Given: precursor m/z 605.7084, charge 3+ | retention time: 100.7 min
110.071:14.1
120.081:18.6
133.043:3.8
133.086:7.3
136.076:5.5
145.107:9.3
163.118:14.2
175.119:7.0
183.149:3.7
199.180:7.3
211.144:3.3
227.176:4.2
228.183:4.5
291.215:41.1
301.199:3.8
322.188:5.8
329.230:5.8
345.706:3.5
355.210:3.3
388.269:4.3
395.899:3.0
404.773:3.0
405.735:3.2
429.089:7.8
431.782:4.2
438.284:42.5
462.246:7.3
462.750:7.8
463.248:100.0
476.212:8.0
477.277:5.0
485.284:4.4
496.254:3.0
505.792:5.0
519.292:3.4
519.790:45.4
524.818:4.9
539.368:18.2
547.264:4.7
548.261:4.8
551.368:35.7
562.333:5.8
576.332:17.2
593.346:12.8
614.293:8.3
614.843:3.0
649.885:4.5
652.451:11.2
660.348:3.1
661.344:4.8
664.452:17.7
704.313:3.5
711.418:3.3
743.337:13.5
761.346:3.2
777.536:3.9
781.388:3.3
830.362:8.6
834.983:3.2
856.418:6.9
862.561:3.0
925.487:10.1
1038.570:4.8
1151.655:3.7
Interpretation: [iTRAQ4plex]-YK[iTRAQ4plex]ETDLLILFK[iTRAQ4plex]
Assignment confidence: probable
Lower-ranked matches: none in contention
PTMs: an iTRAQ 4-plex tag on the N-terminus, an iTRAQ 4-plex tag on K2 and an iTRAQ 4-plex tag on K11 | Calculated monoisotopic mass: 1814.0919 Da | Precursor mass error: +6.3 ppm | Intensity explained: 56% | Bond coverage: 8 of 10 | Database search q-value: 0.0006 | Protein match: Lupus La protein (SSB, P05455) | Position in protein: 175-185 | Protein's organism: Homo sapiens
Marked peaks:
y1: 291.215
y2: 438.284
y3: 551.368
y4: 664.452
y5: 777.536
b3^2: 355.210
b4^2: 405.735
b5: 925.487
b5^2: 463.248
b6: 1038.570
b6^2: 519.790
b7: 1151.655
b7^2: 576.332
internal LL-CO: 199.180
internal LL: 227.176
imm. F: 120.081
imm. Y: 136.076

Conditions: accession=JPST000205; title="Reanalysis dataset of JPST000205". Taxonomy: Homo sapiens. Quantitative proteomics comparing a metastatic clone of the colorectal cancer cell line HCT116 with its non-metastatic parent clone. Samples were iTRAQ 4-plex labelled (metastatic: 116/117. Experimental condition: strain: HCT116; material: cells; health: colorectal cancer; itraq mix: metastatic clone (116, 117) vs non-metastatic parent clone (114, 115). Proteolytic enzyme: trypsin. Tandem mass spectra were obtained on LTQ Orbitrap Velos.